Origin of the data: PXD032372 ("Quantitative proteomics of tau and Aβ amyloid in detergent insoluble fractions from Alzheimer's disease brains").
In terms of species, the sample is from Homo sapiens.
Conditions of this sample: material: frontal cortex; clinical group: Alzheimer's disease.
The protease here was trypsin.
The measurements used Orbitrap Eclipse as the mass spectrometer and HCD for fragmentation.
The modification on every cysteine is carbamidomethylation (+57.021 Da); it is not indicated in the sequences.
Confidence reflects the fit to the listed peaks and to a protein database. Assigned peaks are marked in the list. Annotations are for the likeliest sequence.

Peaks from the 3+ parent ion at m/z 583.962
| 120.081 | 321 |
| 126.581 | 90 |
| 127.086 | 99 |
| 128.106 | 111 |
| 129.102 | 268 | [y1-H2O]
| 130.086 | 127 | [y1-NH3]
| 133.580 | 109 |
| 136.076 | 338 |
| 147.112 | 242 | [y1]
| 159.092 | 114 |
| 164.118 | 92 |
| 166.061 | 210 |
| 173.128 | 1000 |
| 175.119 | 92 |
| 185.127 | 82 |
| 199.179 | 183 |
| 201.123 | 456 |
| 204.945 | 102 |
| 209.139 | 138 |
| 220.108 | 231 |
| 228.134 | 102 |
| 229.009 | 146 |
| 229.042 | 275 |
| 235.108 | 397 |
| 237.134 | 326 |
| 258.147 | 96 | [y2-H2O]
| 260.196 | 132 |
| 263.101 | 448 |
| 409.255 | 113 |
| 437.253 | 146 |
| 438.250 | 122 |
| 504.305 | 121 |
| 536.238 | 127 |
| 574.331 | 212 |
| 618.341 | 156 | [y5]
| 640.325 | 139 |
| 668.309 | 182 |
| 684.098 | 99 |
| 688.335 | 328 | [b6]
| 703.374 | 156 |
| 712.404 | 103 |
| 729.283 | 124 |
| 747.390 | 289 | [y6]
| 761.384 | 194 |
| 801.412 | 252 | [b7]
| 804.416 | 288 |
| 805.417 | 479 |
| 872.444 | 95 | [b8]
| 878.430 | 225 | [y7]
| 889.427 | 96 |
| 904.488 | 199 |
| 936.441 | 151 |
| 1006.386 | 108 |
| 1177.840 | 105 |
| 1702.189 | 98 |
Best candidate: KAMLDELAMETLQEK
ID confidence: 90%
Molecular formula: C74H128N18O26S2; Share of listed intensity explained: 19%; Taxon: Homo sapiens; Precursor neutral mass: 1748.864 Da; Order not fixed by the main ion series: K1-E6, T11-E14